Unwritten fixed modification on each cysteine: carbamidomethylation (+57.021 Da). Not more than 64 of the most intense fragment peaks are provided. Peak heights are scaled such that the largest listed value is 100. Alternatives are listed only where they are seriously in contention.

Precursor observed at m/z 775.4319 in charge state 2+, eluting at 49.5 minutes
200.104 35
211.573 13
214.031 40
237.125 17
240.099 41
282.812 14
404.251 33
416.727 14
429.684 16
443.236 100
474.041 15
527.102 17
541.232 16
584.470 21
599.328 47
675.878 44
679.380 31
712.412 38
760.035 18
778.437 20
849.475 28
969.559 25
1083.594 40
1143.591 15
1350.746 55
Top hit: AQPAVNGK[Lactyl]LGVPNGR (possible, 40%)
Neutral mass: 1548.849 Da
Assigned peaks: 200.104 = b2; 443.236 = y4; 599.328 = y6; 675.878 = y13 2+; 712.412 = y7; 969.559 = y9; 1083.594 = y10; 1350.746 = y13

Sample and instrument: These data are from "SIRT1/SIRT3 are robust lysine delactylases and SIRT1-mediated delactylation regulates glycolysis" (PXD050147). Sample organism: Homo sapiens. Digested with trypsin. Mass spectrometer: Q Exactive HF. Fragmentation method: HCD.